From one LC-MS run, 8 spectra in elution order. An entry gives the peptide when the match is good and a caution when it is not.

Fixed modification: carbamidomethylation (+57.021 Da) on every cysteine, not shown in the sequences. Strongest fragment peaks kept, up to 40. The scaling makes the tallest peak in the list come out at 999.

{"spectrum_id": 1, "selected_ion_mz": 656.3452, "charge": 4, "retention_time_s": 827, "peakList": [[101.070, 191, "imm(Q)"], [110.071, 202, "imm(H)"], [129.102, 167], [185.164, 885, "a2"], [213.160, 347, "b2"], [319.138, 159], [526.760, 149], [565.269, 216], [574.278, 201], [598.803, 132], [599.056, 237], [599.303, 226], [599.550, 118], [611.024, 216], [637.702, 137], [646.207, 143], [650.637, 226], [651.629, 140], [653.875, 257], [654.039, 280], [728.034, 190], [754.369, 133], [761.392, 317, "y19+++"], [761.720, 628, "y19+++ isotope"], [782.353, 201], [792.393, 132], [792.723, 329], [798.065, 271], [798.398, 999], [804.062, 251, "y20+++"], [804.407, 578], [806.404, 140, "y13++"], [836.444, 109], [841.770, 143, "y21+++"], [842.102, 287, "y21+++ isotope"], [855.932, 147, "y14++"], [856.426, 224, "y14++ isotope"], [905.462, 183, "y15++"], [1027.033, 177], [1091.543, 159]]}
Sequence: VLQTEELVVNKQQRETKNSHQN (90%)
Mods: none
Chemical formula: C109H184N36O39
Monoisotopic mass: 2621.3521 Da
Observed mass: 2621.352 Da
Order taken from the database: T4-L7, N10-N22

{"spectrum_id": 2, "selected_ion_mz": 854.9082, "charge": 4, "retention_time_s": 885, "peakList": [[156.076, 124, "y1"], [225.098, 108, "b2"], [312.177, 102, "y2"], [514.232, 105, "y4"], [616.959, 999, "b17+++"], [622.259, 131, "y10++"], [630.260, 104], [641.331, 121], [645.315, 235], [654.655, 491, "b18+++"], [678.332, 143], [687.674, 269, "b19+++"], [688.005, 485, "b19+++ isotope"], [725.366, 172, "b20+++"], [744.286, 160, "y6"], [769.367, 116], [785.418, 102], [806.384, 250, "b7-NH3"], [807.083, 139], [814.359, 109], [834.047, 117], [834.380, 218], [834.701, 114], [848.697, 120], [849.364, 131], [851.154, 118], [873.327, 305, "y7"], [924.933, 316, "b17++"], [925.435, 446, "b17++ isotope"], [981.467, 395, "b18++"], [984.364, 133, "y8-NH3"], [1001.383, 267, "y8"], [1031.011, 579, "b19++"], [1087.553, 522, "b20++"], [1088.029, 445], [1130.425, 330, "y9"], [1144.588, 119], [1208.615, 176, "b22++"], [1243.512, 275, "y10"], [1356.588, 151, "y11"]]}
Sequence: SHEQKGRHQHGSHGGLDIVIIEQEDDSDRH (90%)
Mods: none
Chemical formula: C140H218N50O51
Monoisotopic mass: 3415.6002 Da
Observed mass: 3415.604 Da
Order taken from the database: S1-H2, E3-D17, S27-D28

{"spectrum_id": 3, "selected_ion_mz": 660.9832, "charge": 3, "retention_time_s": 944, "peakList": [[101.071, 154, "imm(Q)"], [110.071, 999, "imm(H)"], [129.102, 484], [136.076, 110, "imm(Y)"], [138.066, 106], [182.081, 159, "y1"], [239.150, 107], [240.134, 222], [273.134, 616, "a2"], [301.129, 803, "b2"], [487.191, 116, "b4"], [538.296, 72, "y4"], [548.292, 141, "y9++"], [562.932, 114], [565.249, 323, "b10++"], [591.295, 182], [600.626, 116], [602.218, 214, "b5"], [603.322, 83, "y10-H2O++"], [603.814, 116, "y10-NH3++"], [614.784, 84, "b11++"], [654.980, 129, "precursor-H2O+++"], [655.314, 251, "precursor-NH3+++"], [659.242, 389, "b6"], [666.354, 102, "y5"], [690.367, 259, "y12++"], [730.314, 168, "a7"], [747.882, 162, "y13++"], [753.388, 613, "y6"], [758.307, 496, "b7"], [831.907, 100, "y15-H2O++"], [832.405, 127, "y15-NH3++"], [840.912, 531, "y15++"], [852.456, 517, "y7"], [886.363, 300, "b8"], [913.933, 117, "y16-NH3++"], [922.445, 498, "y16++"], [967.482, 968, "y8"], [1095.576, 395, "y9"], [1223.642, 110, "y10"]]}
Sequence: HYGEN[Deamidated]GVQKDVSQRSIY (99%)
Mods: deamidation on N5
Chemical formula: C85H129N25O30
Monoisotopic mass: 1979.9337 Da
Observed mass: 1979.928 Da
Order taken from the database: G3-E4, R14-I16

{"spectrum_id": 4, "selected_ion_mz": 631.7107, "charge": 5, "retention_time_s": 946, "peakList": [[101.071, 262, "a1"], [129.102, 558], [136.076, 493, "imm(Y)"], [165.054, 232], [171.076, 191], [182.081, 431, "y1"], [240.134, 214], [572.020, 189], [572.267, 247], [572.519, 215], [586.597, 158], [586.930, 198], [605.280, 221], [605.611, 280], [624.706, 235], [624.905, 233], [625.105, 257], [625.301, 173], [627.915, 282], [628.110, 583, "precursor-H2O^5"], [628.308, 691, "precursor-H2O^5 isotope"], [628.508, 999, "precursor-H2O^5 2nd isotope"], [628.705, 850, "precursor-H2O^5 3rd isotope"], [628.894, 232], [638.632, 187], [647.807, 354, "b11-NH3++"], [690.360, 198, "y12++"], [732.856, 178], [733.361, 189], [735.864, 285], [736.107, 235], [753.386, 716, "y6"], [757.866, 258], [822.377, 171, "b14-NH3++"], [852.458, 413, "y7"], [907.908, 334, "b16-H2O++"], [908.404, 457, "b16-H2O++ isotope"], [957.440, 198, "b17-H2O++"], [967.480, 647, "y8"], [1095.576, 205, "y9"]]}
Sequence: QSSSTEERRLHYGEN[Deamidated]GVQKDVSQRSIY (40%); QSSSTEERRLHYGENGVQKDVSQRSIY selected as M+1 (10%)
The 1 Da shift has two readings: isotope or deamidation.
Observed mass: 3153.517 Da

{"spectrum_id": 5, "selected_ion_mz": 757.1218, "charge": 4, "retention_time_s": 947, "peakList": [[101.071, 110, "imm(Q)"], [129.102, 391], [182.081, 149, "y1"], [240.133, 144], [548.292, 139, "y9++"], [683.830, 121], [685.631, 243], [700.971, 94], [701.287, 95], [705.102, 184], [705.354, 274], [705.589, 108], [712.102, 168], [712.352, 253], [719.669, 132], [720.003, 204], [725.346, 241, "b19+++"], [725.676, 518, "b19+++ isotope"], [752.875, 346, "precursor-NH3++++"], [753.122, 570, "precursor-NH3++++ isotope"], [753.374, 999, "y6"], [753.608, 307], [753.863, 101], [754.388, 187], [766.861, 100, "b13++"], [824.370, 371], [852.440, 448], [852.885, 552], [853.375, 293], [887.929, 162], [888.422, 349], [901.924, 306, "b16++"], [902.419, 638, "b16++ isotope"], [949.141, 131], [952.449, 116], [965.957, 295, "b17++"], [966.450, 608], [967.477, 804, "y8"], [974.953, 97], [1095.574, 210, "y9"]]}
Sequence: SSSTEERRLHYGENGVQKDVSQRSIY (90%)
Mods: none
Chemical formula: C126H201N41O46
Monoisotopic mass: 3024.4649 Da
Observed mass: 3024.458 Da
Order taken from the database: S1-E13, N14-V16, S21-I25

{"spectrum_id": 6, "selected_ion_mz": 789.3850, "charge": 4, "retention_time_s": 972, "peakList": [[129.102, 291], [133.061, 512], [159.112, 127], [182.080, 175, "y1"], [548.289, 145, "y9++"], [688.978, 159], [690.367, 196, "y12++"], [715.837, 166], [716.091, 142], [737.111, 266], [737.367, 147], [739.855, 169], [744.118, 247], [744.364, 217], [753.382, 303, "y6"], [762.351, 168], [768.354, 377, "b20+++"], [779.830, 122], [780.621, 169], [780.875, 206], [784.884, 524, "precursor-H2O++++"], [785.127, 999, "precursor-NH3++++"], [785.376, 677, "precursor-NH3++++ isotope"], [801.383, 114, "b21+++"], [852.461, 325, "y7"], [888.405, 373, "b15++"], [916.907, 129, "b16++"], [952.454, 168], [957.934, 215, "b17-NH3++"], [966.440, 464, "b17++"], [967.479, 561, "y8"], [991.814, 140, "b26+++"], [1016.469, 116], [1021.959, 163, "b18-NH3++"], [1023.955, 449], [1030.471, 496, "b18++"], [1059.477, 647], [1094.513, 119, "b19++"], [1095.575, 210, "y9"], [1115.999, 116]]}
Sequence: QSSSTEERRLHYGEN[Deamidated]GVQKDVSQRSIY (80%); Q[Deamidated]SSSTEERRLHYGENGVQKDVSQRSIY (5%)
The fragments leave the site open.
Observed mass: 3153.511 Da

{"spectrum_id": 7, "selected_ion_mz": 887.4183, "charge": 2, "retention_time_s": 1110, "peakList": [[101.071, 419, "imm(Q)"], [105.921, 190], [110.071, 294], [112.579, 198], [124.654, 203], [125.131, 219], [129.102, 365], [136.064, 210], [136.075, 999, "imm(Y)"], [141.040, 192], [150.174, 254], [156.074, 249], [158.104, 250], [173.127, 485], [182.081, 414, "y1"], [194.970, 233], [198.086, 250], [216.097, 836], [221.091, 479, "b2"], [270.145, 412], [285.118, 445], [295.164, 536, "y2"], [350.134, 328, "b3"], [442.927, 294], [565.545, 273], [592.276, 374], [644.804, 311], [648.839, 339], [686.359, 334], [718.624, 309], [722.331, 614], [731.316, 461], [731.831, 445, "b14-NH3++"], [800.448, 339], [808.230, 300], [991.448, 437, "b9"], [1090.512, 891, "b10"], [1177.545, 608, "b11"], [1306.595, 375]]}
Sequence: YGENGVQKDVSQSSIY (90%)
Mods: none
Chemical formula: C76H116N20O29
Monoisotopic mass: 1772.8217 Da
Observed mass: 1772.822 Da
Order taken from the database: Y1-G2, N4-D9, Q12-S14

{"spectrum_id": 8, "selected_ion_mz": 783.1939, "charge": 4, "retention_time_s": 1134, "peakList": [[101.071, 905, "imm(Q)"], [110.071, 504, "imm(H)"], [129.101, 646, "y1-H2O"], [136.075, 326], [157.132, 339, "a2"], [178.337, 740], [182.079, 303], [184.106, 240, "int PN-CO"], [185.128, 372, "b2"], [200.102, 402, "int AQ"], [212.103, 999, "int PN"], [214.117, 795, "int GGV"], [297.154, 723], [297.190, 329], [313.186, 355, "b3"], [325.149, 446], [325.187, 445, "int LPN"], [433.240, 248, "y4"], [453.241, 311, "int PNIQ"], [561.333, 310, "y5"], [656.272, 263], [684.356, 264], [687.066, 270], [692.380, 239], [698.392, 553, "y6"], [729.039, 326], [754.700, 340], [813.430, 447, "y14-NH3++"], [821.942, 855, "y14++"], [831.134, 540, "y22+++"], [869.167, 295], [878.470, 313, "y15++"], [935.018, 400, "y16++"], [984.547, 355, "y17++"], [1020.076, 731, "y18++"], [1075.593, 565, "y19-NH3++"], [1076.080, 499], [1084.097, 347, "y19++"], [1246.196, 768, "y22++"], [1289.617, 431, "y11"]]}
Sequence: IAQGGVLPNIQAVLLPKKTESHHHKAQSK (90%)
Mods: none
Chemical formula: C139H233N43O39
Monoisotopic mass: 3128.7571 Da
Observed mass: 3128.746 Da
Order taken from the database: I1-A2, G4-L7, P8-I10, P16-K18, T19-H23, A26-K29

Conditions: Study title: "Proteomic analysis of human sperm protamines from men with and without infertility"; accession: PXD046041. Organism(s): Homo sapiens. The study assesses protamine isoforms and post-translational modifications in human sperm to find how they differ in infertile men with reduced sperm motility or low sperm count. Sperm from fertile normozoospermic men, infertile asthenozoospermic men and infertile oligoasthenoteratozoospermic men were analysed by top-down and bottom-up LC-MS. These bottom-up runs digest gel-isolated protamine bands with trypsin, chymotrypsin or elastase. Hypotonic sperm lysis, reduction/alkylation, HCl acid extraction and TCA precipitation of protamines; SDS-PAGE protamine 1/2 bands digested with trypsin, chymotrypsin or elastase; nanoLC C18 30 min gradient, Orbitrap Fusion Lumos data-dependent MS/MS. Conditions of this sample: material: sperm; extract: acid-extracted protamines, gel bands of protamine 1 and 2. Digestion was done with chymotrypsin. Instrument used: Orbitrap Fusion Lumos.